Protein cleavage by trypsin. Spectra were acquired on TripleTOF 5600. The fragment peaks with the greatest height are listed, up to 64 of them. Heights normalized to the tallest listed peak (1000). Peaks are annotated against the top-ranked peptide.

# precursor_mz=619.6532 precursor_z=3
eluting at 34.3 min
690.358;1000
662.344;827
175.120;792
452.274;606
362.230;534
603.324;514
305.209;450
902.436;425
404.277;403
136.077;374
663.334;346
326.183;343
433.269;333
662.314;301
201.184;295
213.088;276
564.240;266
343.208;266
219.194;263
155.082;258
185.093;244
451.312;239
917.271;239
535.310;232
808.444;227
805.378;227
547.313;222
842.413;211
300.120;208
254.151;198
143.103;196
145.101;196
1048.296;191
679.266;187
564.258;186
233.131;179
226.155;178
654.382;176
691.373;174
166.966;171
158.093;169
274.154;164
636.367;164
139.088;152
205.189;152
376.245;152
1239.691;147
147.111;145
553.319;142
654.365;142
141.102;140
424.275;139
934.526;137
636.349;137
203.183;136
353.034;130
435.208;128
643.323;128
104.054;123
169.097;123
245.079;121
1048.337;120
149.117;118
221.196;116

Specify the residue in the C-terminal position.
Arginine (R).

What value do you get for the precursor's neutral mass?
With 1.00728 as the proton mass, (m/z − 1.00728) × 3 = 1855.938 Da.

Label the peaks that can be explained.
175.12 -> y1, 343.21 -> y3, 603.32 -> y5, 690.36 -> y6, 805.38 -> y7, 902.44 -> y8, 452.27 -> b1, 553.32 -> b2, 654.38 -> b3, 808.44 -> b5, 158.09 -> y1-NH3, 326.18 -> y3-NH3, 535.31 -> b2-H2O, 636.37 -> b3-H2O, 300.12 -> PDS internal, 136.08 -> immonium Y

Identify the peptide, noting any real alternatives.
(itraq8)-FTTPGFPDSPYPAR, very high, 99%

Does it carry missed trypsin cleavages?
None.

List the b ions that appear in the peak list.
b1, b2, b3 and b5.